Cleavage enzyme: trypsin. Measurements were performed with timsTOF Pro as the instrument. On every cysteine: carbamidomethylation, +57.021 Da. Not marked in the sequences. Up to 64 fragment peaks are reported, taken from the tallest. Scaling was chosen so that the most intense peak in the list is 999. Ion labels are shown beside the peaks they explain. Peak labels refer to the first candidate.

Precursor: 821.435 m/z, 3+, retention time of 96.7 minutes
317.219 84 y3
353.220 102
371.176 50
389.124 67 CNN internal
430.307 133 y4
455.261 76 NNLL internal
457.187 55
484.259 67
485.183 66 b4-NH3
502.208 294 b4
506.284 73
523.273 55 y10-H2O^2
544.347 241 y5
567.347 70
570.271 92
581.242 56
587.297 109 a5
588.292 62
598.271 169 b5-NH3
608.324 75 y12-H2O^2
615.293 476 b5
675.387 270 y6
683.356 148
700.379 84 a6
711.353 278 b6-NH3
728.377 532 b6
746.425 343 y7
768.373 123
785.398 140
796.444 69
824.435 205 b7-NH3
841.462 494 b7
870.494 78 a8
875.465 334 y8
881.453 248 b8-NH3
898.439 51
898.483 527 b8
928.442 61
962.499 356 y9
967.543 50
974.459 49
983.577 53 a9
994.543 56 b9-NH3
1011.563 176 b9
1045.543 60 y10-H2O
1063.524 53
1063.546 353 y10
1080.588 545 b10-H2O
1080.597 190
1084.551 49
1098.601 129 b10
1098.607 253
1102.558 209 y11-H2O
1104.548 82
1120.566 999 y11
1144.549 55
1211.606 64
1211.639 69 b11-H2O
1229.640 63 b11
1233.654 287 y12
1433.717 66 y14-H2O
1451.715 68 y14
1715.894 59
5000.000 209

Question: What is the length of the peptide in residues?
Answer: The peptide has 23 residues.

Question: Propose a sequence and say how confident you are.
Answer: ICNNLLLGISMIGTSEAMNLGIK
Estimated confidence: 99%
Could also be: -

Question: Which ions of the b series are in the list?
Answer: b4, b5, b6, b7, b8, b9, b10 and b11.

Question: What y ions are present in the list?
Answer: y3, y4, y5, y6, y7, y8, y9, y10, y11, y12 and y14.

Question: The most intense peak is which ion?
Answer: m/z 1120.566 is labelled y11, which refers to the last 11 residues (GTSEAMNLGIK), charge 1+.

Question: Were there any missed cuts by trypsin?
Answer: Missed cleavages: none.